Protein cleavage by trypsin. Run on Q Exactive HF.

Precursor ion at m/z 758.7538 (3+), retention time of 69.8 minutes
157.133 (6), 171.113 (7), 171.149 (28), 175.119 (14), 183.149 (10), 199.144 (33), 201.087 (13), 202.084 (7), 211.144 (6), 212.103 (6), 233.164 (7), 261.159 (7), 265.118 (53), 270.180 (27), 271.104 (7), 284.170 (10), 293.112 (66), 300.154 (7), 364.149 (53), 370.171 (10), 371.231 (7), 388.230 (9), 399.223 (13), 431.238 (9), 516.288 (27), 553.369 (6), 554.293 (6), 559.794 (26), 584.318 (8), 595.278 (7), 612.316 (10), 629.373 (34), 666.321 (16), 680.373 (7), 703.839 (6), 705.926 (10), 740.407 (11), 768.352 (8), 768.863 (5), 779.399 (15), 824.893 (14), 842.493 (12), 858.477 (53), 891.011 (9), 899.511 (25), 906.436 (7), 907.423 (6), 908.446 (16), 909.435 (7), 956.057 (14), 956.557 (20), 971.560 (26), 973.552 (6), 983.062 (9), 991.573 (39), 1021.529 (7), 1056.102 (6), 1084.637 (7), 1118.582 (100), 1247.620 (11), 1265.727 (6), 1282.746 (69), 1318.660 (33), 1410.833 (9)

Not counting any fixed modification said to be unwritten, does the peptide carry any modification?
No modifications to list.

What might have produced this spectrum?
YEALNSSVKPTILTQLQNVR, probability 0.99

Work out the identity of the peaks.
175.119  y1
388.230  y3
516.288  y4
629.373  y5
858.477  y7
971.560  y8
1084.637  y9
1282.746  y11
1410.833  y12
705.926  y12^2
842.493  y15^2
899.511  y16^2
956.057  y17^2
991.573  y18^2
1056.102  y19^2
293.112  b2
364.149  b3
740.407  y6-NH3
1265.727  y11-NH3
983.062  y18-NH3^2
265.118  a2
201.087  internal EA
202.084  internal NS
956.557  y17^2 isotope

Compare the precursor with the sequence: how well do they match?
Calc. m/z 758.7533, error +0.7 ppm.

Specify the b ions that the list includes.
b2 and b3.

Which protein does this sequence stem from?
Nesprin-1 (A0A7M7IQN9), residues 6152 to 6171 (not unique: other genes encoding it, 11).

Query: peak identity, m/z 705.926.
m/z 705.926 is assigned as y12^2, that is, the last 12 residues (KPTILTQLQNVR), charge 2+.